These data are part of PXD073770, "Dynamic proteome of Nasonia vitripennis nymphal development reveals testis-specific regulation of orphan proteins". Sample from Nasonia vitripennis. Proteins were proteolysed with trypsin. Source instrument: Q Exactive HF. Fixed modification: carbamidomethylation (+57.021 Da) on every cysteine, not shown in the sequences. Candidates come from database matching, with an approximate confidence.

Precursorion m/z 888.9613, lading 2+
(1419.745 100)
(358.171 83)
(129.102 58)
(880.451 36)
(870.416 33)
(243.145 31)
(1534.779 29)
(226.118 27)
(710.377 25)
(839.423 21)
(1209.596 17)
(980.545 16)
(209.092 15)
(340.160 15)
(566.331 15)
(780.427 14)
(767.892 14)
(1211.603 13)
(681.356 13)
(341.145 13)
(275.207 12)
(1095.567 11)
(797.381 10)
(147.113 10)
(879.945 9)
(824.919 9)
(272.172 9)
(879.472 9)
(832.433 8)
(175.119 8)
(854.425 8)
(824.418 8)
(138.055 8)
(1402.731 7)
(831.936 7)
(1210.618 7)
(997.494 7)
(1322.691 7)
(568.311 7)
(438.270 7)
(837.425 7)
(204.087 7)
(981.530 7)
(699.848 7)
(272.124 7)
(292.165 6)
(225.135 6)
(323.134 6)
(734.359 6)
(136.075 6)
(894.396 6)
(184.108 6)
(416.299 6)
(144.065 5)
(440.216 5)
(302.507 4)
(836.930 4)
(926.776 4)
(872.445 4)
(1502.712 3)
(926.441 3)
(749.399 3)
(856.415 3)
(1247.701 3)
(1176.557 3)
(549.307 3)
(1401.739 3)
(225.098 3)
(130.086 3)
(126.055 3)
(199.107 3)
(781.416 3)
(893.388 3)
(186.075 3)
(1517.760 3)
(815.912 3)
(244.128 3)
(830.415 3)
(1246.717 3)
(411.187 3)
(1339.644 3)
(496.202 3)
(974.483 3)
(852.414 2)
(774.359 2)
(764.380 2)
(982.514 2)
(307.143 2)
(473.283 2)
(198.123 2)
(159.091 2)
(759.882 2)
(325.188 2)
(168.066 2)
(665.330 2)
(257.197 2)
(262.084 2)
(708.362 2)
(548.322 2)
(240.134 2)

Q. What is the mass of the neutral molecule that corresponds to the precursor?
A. 1775.908 Da, from (m/z − 1.00728) × 2.

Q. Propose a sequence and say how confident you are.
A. NKDPLNDTVVDQYKK
Conf.: secure, 99%

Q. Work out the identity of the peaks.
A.
y1-H2O: 129.10
y1-NH3: 130.09
imm Y: 136.08
y1: 147.11
b2-H2O: 225.14
b2-NH3: 226.12
b2: 243.15
internal KD: 244.13
y2-H2O: 257.20
y2: 275.21
internal YK: 292.17
internal PLN: 325.19
b3-H2O: 340.16
b3-NH3: 341.15
b3: 358.17
y3: 438.27
internal DPLN: 440.22
y4-H2O: 548.32
y4-NH3: 549.31
y4: 566.33
b5: 568.31
b6-NH3: 665.33
y5: 681.36
y12^2: 710.38
y13^2: 767.89
y6: 780.43
b7: 797.38
b14^2: 815.91
y14^2: 831.94
y14^2 iso1: 832.43
p-H2O^2: 879.95
p-NH3^2: 880.45
y8: 980.55
b9: 997.49
y9: 1095.57
y10: 1209.60
b11: 1211.60
y11: 1322.69
b12: 1339.64
y12-H2O: 1401.74
y12-NH3: 1402.73
y12: 1419.75
b13: 1502.71
y13-NH3: 1517.76
y13: 1534.78

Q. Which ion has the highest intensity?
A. Assignment for m/z 1419.745: y12, i.e. the last 12 residues (PLNDTVVDQYKK), charge 1+.

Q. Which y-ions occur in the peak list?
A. y1, y2, y3, y4, y5, y6, y8, y9, y10, y11, y12, y13 and y14.

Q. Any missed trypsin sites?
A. Yes: after K2 and K14 (2 in all).

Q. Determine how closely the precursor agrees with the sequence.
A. The calculated m/z equals 888.9600; accordingly, the error equals +1.5 ppm.